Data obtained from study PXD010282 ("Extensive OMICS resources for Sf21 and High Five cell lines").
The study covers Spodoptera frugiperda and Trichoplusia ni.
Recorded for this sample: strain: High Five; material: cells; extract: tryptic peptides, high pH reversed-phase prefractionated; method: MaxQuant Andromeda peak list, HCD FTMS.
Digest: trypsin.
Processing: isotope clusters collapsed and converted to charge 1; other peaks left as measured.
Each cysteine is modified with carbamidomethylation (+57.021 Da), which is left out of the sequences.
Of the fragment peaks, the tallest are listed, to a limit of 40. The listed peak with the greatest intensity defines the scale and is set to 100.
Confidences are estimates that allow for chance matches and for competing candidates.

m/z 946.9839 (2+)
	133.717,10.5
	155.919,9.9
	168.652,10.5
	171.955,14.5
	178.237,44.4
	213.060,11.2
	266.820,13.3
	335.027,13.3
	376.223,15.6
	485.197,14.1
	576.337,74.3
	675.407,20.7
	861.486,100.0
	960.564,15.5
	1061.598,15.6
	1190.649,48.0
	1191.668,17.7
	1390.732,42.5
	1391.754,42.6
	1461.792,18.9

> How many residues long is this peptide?
It contains 19 residues.

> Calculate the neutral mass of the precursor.
By the relation M = (m/z − 1.00728) × 2, M is 1891.953 Da.

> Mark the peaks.
| m/z | ion |
|---|---|
| 376.223 | y4 |
| 576.337 | y6 |
| 675.407 | y7 |
| 861.486 | y8 |
| 960.564 | y9 |
| 1061.598 | y10 |
| 1190.649 | y11 |
| 1390.732 | y13 |
| 1461.792 | y14 |
| 485.197 | b6-H2O |

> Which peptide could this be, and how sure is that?
DGTGTASLETVWVSLASAK - very high

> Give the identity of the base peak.
The peak at m/z 861.486 is assigned to y8, which represents the last 8 residues (WVSLASAK), charge 1+.

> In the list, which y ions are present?
y4, y6, y7, y8, y9, y10, y11, y13 and y14.

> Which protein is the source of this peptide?
ATP-dependent RNA helicase DHX30-like (LOC113499703, A0A7E5W767, Trichoplusia ni), residues 635 to 653.